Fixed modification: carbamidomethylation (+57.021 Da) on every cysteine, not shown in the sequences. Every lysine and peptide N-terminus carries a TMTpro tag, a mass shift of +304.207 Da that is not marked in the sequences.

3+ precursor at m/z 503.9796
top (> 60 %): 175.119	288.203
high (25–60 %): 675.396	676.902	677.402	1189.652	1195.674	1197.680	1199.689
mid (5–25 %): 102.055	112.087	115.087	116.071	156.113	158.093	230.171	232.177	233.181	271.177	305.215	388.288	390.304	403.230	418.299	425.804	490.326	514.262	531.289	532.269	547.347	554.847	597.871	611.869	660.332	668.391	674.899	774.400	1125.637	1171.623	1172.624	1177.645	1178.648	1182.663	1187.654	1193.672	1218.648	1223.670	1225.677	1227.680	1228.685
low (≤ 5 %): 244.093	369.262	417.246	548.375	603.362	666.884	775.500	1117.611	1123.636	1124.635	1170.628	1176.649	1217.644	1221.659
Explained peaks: 175.119 (y1 +R); 288.203 (y2 +L); 417.246 (y3 +E); 531.289 (y4 +N); 660.332 (y5 +E); 418.299 (b1 +I); 425.804 (b2^2 +K); 490.326 (b3^2 +E); 547.347 (b4^2 +N); 611.869 (b5^2 +E); 158.093 (y1-NH3); 271.177 (y2-NH3); 514.262 (y4-NH3); 390.304 (a1); 102.055 (immonium E); 112.087 (immonium R-NH3); 305.215 (tag ion)
Call: IKENELR, very strong, 99%
PTMs: only the fixed ones | Theoretical neutral mass: 1508.9172 Da | Precursor mass error: -0.1 ppm | Explained intensity: 41% | Bonds covered: 6 of 6 | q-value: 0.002 | Residues the ladder does not order: none

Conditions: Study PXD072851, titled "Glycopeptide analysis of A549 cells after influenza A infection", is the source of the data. Sample conditions: organism: Homo sapiens; influenza A virus; strain: A549; material: cells; fraction: F13. Proteolysis: trypsin. Fragmentation method: HCD.